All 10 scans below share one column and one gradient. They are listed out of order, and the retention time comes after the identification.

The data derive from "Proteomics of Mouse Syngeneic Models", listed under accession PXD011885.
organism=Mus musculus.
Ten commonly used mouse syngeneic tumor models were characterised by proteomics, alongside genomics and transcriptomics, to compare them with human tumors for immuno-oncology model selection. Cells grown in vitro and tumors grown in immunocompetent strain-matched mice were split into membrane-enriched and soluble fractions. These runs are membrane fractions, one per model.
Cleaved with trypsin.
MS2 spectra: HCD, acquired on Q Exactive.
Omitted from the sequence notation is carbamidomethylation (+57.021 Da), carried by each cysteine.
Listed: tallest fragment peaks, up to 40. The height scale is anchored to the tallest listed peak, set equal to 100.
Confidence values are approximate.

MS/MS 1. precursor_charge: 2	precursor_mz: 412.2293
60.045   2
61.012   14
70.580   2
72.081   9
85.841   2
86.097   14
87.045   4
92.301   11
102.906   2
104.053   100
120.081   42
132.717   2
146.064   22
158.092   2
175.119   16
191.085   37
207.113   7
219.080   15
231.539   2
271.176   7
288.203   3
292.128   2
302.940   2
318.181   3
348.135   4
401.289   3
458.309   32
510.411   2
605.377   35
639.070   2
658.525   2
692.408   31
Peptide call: MSFGLLR
Assignment confidence: very strong
Fragment ions: y1 175.119, y2 288.203, y3 401.289, y4 458.309, y5 605.377, y6 692.408, b2 219.080, y1-NH3 158.092, y2-NH3 271.176, b3-H2O 348.135, a2 191.085, int(SFG) 292.128, int(FGL) 318.181, immonium S 60.045, immonium L/I 86.097, immonium M 104.053, immonium F 120.081
tR = 85.1 min

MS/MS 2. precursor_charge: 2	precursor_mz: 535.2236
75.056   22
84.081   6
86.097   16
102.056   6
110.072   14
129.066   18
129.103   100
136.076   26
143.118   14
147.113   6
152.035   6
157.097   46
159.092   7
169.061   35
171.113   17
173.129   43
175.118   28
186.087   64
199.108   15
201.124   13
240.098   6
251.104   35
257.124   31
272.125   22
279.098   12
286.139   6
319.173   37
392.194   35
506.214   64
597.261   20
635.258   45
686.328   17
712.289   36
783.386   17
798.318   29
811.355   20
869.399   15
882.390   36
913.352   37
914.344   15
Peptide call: GVDYEGGGCR
Assignment confidence: very strong
Fragment ions: y1 175.118, y5 506.214, y6 635.258, y7 798.318, y8 913.352, b2 157.097, b3 272.125, a2 129.103, immonium E 102.056, immonium Y 136.076
Probably mixed in: GQAVDYDGSR/2 at m/z 534.24, with b2 186.087, b3 257.124, y3 319.173, y5 597.261, y6 712.289, y7 811.355, y8 882.390
tR = 34.5 min

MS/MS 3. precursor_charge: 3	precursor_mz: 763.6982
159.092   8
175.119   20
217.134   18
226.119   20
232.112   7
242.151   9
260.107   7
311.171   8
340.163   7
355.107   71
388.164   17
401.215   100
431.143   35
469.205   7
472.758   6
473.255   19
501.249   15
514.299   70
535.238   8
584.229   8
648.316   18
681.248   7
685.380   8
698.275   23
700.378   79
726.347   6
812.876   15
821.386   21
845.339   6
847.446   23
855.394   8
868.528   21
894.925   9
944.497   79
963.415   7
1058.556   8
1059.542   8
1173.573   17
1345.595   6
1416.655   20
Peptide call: GAICVFPQNEDNPFWIPER
Assignment confidence: very strong
Fragment ions: y1 175.119, y3 401.215, y4 514.299, y5 700.378, y6 847.446, y7 944.497, y7²⁺ 472.758, y8 1058.556, y9 1173.573, y11 1416.655, y13²⁺ 821.386, y14²⁺ 894.925, b3 242.151, b5 501.249, b6 648.316, b12 1345.595, y13-NH3²⁺ 812.876, a5 473.255, int(PQ) 226.119, int(CV-CO) 232.112, int(CV) 260.107, int(PQN) 340.163, int(PQNE) 469.205, int(PQNED) 584.229, int(PQNEDN) 698.275, immonium W 159.092
tR = 125.0 min

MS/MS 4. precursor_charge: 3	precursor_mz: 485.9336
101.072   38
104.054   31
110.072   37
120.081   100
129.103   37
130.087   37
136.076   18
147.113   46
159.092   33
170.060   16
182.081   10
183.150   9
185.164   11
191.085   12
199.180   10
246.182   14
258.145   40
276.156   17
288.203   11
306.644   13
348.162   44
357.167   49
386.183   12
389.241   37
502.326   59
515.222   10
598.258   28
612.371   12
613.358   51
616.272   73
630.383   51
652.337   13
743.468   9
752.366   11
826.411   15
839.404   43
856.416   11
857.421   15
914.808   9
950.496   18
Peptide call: TFHETPLQLLEK
Assignment confidence: very strong
Fragment ions: y1 147.113, y2 276.156, y3 389.241, y4 502.326, y5 630.383, y6 743.468, b3 386.183, b4 515.222, b5 616.272, b6²⁺ 357.167, b7 826.411, y1-H2O 129.103, y1-NH3 130.087, y2-H2O 258.145, y5-H2O 612.371, y5-NH3 613.358, b5-H2O 598.258, b6-H2O²⁺ 348.162, immonium Q 101.072, immonium H 110.072, immonium F 120.081
tR = 84.4 min

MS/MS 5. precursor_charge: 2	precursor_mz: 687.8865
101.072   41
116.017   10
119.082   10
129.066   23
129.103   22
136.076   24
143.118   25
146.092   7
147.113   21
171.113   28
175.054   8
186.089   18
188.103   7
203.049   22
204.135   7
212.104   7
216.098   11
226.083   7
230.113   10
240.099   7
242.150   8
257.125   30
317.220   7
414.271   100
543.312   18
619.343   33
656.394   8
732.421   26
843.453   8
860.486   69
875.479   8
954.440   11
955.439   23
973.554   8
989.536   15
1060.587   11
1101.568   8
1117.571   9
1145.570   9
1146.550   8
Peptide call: GLGSSIQLSANTVK
Assignment confidence: very strong
Fragment ions: y1 147.113, y6 619.343, y7 732.421, y8 860.486, y9 973.554, y10 1060.587, b2 171.113, b9 843.453, y1-H2O 129.103, a2 143.118, immonium Q 101.072
Probably mixed in: AGQQEGFLEPGLK/2 at m/z 687.36, with b2 129.066, b3 257.125, y3 317.220, y4 414.271, y5 543.312, y6 656.394
tR = 73.1 min

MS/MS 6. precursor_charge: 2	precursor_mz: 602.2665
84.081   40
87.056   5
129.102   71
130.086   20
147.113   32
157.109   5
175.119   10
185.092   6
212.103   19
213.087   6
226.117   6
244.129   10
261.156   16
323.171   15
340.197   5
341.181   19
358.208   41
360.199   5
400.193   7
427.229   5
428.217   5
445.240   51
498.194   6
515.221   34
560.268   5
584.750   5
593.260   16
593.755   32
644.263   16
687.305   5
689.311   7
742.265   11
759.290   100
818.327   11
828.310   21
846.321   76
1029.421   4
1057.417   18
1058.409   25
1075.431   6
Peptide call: RNEDEDSPNK
Assignment confidence: very strong
Fragment ions: y1 147.113, y2 261.156, y3 358.208, y4 445.240, y5 560.268, y6 689.311, b3 400.193, b4 515.221, b5 644.263, b6 759.290, b7 846.321, b9 1057.417, y1-H2O 129.102, y1-NH3 130.086, y2-NH3 244.129, y3-H2O 340.197, y3-NH3 341.181, y4-H2O 427.229, y4-NH3 428.217, y9-H2O 1029.421, b4-NH3 498.194, b6-NH3 742.265, b7-H2O 828.310, a7 818.327, parent-H2O²⁺ 593.260, parent-NH3²⁺ 593.755, int(SP) 185.092, int(PN) 212.103, immonium K-NH3 84.081, immonium N 87.056
tR = 18.2 min

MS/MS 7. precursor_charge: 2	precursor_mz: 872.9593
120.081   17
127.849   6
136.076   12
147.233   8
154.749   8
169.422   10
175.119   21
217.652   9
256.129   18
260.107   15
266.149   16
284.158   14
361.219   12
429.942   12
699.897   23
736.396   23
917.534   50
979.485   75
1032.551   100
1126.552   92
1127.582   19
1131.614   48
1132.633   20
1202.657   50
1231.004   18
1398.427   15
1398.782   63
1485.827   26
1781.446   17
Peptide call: VCSPVAVDGLCLLSVR
Assignment confidence: very strong
Fragment ions: y1 175.119, y3 361.219, y8 917.534, y9 1032.551, y10 1131.614, y11 1202.657, y13 1398.782, y13²⁺ 699.897, y14 1485.827, b2 260.107
tR = 114.0 min

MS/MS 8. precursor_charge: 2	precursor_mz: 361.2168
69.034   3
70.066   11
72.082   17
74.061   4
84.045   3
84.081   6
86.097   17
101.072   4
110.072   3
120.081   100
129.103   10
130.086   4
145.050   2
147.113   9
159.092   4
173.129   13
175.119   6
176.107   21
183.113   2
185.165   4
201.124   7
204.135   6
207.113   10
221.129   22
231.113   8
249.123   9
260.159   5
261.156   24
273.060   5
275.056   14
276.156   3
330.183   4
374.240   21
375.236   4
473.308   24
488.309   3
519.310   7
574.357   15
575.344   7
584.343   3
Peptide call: FTVLGGK
Assignment confidence: very strong
Fragment ions: y1 147.113, y2 204.135, y3 261.156, y4 374.240, y5 473.308, y6 574.357, b2 249.123, y1-H2O 129.103, y1-NH3 130.086, b2-H2O 231.113, b3-H2O 330.183, a2 221.129, int(TV-CO) 173.129, int(TV-H2O) 183.113, int(TV) 201.124, immonium V 72.082, immonium T 74.061, immonium K-NH3 84.081, immonium L/I 86.097, immonium F 120.081
tR = 52.7 min

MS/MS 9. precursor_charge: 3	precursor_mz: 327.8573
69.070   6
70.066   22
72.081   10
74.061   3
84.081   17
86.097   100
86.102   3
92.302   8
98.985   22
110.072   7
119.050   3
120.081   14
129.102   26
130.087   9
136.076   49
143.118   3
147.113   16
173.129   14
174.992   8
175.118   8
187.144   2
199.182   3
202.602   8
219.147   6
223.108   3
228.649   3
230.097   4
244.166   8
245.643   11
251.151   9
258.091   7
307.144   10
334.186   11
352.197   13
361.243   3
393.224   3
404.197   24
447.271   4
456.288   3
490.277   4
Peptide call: LHTLIPCK
Assignment confidence: very strong
Fragment ions: y1 147.113, y1²⁺ 74.061, y2 307.144, y3 404.197, y3²⁺ 202.602, b2 251.151, b3 352.197, y1-H2O 129.102, y1-NH3 130.087, b3-H2O 334.186, b4-H2O 447.271, int(PC-CO) 230.097, int(PC) 258.091, immonium P 70.066, immonium K-NH3 84.081, immonium L/I 86.097, immonium H 110.072
tR = 45.1 min

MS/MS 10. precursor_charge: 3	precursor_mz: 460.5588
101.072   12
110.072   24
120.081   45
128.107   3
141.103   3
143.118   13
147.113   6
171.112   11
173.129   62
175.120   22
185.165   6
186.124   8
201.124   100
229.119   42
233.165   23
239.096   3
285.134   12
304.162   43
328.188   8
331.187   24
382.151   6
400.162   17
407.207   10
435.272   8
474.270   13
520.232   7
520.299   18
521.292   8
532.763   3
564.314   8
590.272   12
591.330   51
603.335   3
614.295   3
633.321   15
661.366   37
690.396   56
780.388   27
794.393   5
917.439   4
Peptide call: TVDFHFLTDER
Assignment confidence: very strong
Fragment ions: y1 175.120, y2 304.162, y4 520.232, y5 633.321, y6 780.388, y7 917.439, y8²⁺ 532.763, y9²⁺ 590.272, b2 201.124, a2 173.129, int(FH) 285.134, int(DFH) 400.162, immonium H 110.072, immonium F 120.081
tR = 88.0 min